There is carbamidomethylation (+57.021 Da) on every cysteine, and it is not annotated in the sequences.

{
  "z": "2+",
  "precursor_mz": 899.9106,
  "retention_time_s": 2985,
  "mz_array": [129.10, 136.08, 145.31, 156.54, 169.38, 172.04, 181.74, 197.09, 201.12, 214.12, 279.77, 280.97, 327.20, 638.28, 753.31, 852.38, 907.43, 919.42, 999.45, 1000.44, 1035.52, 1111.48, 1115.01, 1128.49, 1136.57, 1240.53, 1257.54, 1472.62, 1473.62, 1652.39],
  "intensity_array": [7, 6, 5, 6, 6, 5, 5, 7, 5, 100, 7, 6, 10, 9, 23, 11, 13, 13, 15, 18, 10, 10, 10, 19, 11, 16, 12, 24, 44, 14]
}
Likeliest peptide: VNISEQEFVDCTTEK
Match confidence: 99%
Modified residues: only the fixed ones | Elemental formula: C75H119N19O30S | Monoisotopic mass: 1797.8091 Da | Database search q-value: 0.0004 | Observed mass: 1797.807 Da | Order not shown by the fragments: V1-N2, S4-Q6, C11-K15
Annotated peaks:
129.10 y1-H2O
197.09 b2-NH3
201.12 int(IS)
214.12 b2
327.20 b3
638.28 y5
753.31 y6
852.38 y7
999.45 y8
1128.49 y9
1472.62 y12

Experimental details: Sample organism: Paramecium tetraurelia. The study asks how the Paramecium PiggyMac (Pgm) domesticated transposase and its PgmL partners are targeted during programmed DNA elimination. Proximity labelling proteomes of Pgm and PgmL4a revealed condensin I subunits, and immunoprecipitations of a developmental condensin tested its physical links to the cleavage machinery. Enzymatic digestion was performed using trypsin. Instrument of acquisition: timsTOF Pro 2.